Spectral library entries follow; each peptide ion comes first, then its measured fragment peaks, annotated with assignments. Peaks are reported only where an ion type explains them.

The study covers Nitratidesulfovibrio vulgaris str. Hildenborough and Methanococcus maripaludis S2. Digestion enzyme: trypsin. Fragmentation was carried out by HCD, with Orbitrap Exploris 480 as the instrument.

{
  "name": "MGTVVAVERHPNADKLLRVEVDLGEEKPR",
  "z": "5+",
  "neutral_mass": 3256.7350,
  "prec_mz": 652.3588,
  "mz_values": [102.055,104.053,175.120,189.070,256.153,272.108,290.118,358.194,361.192,371.177,389.188,400.268,414.734,529.315,594.354,611.342,646.343,648.753,648.956,649.157,649.355,715.375,726.738,787.409,803.421,810.775,828.458,867.474,900.501,924.176,957.204,957.534,1080.559],
  "intensity_values": [21,100,31,35,16,32,48,27,16,33,21,24,65,33,20,31,21,48,72,56,54,38,71,96,25,67,18,35,35,74,29,57,17],
  "annotation": ["immonium E","immonium M","y1","b2","y4-H2O 2+","b3-H2O","b3","y6 2+","a4","b4-H2O","b4","y3","y7 2+","y4","y15 3+","b17 3+","b12 2+","p-H2O 5+","p-NH3 5+","p-NH3 5+ isotope","p-NH3 5+ 2nd isotope","y6","y19 3+","b8","b15 2+","b22 3+","y7","b24 3+","y23 3+","y24 3+","y25 3+","y25 3+ isotope","b10"]
}
Match probability: 99%

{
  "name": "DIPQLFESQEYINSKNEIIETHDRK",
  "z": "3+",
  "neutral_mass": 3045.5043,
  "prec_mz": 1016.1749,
  "mz_values": [129.103,136.076,201.124,229.119,303.215,339.204,418.241,454.234,486.273,555.300,567.318,615.316,656.350,702.349,735.386,735.887,785.395,792.409,792.917,848.967,898.469,930.491,940.148,995.003,995.507,1010.520,1011.573,1059.044,1094.048,1102.572,1140.602,1141.606,1158.573,1167.086,1167.580,1232.092,1236.617,1240.617,1254.650,1288.661,1297.167,1352.688,1353.179,1409.737,1583.795],
  "intensity_values": [18,10,100,17,31,86,7,21,22,14,17,20,22,8,7,10,25,15,17,10,35,22,66,16,25,7,16,8,8,35,7,7,21,34,93,19,8,70,20,21,55,10,19,20,10],
  "annotation": ["y1-H2O","immonium Y","a2","b2","y2","int IPQ","y3","b4","int PQLF","y4","b5","int PQLFE","y5","int PQLFES","y12 2+","y12 2+ isotope","y6","y13 2+","y13 2+ isotope","y14 2+","y7","y15 2+","y23 3+","y16 2+","y16 2+ isotope","p-NH3 3+","y8","y17 2+","y18-NH3 2+","y18 2+","y9","y9 isotope","y19-NH3 2+","y19 2+","y19 2+ isotope","y20-NH3 2+","y10-H2O","y20 2+","y10","y21-NH3 2+","y21 2+","y22-NH3 2+","y22-NH3 2+ isotope","y23 2+","y13"]
}
Match probability: 90%

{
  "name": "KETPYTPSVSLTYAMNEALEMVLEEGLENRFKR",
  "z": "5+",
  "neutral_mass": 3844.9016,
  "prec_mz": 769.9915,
  "mz_values": [102.056,104.053,120.081,136.076,173.129,175.120,187.146,201.124,215.140,235.109,237.124,243.134,244.094,265.121,266.152,284.161,302.174,315.131,336.156,359.193,443.718,456.249,510.291,536.771,545.772,574.820,593.314,619.310,630.332,639.340,643.833,652.843,695.875,702.349,720.358,745.410,761.389,810.930,848.088,875.455,886.440,904.441,931.992,947.960,967.508,983.474,1003.514,1032.043,1072.531,1080.552,1089.067,1154.577,1181.095,1190.092,1203.626,1271.630,1272.133],
  "intensity_values": [18,19,18,37,14,23,12,14,9,11,32,27,11,19,8,15,9,10,22,18,8,7,10,25,9,25,15,26,9,47,14,12,87,17,81,58,12,87,9,100,21,25,89,10,73,15,20,44,24,13,75,47,8,62,9,11,24],
  "annotation": ["immonium E","immonium M","immonium F","immonium Y","int SL-CO","y1","int LT-CO","int SL","int LT","int YA","int YT-CO","int LE","int NE","int YT","int PSV-H2O","int PSV","int SLT","int NEA","int TYA","b3","b8-H2O 2+","b4","y8 2+","b10-H2O 2+","b10 2+","y9 2+","b11-H2O 2+","b5","y10-H2O 2+","y10 2+","b12-H2O 2+","b12 2+","y11 2+","b6-H2O","b6","y12 2+","b14-NH3 2+","y13 2+","y21 3+","y14 2+","b8-H2O","b8","y15 2+","b17-H2O 2+","y16 2+","b18-H2O 2+","b9","y17 2+","b10-H2O","y18-NH3 2+","y18 2+","y19 2+","y20-H2O 2+","y20 2+","b11","y21 2+","y21 2+ isotope"]
}
Match probability: 99%

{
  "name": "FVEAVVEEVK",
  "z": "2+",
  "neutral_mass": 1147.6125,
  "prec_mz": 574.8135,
  "mz_values": [102.055,120.081,129.102,130.087,143.118,147.113,171.113,173.093,201.089,201.124,219.150,229.119,241.083,246.182,247.145,259.092,282.146,300.156,358.162,375.224,376.187,399.224,419.228,447.229,457.232,486.258,504.268,546.294,603.336,702.405,773.442,884.477,902.485,1001.552],
  "intensity_values": [10,89,32,4,3,8,2,2,3,6,100,12,2,7,31,4,3,9,8,6,9,6,2,6,6,3,16,2,26,20,36,12,97,9],
  "annotation": ["immonium E","immonium F","y1-H2O","y1-NH3","int AV-CO","y1","int AV","int EA-CO","int EA","int VE-CO","a2","int VE","int EE-H2O","y2","b2","int EE","int VEA-H2O","int VEA","int VEE","y3","b3","int VEAV","a4","b4","int VVEE","y4-H2O","y4","b5","y5","y6","y7","y8-H2O","y8","y9"]
}
Match probability: 99%

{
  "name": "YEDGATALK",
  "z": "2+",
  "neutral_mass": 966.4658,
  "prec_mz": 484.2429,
  "mz_values": [101.072,102.055,129.067,129.103,130.087,136.076,147.113,244.095,260.199,265.119,293.114,331.235,408.143,432.284,475.236,560.344,657.356,675.370,786.406,804.413],
  "intensity_values": [2,5,4,35,10,100,14,2,7,44,13,6,3,7,5,17,4,59,9,30],
  "annotation": ["int GA-CO","immonium E","int GA","y1-H2O","y1-NH3","immonium Y","y1","int DGA","y2","a2","b2","y3","b3","y4","p-H2O 2+","y6","y7-H2O","y7","y8-H2O","y8"]
}
Match probability: 99%